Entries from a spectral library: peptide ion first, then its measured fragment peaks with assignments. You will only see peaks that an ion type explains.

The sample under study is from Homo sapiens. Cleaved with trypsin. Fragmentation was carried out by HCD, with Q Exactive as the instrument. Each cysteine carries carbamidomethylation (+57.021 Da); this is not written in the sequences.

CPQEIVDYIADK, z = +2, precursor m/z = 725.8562
<pre>
101.072 / 16 <immonium Q>
129.104 / 38 <y1-H2O>
130.087 / 23 <y1-NH3>
133.044 / 24 <a1>
136.077 / 22 <immonium Y>
147.115 / 39 <y1>
258.095 / 23 <b2>
262.141 / 21 <y2>
300.160 / 20 <int IAD>
333.177 / 30 <y3>
386.157 / 20 <b3>
446.256 / 18 <y4>
515.198 / 13 <b4>
588.301 / 20 <y10-H2O(2+)>
609.324 / 16 <y5>
645.837 / 20 <y11(2+)>
716.852 / 28 <precursor-H2O(2+)>
717.344 / 18 <precursor-NH3(2+)>
823.428 / 30 <y7>
936.500 / 22 <y8>
1065.560 / 29 <y9>
1175.604 / 100 <y10-H2O>
1176.579 / 53 <y10-NH3>
1193.604 / 17 <y10>
</pre>
Confidence in the match: 99%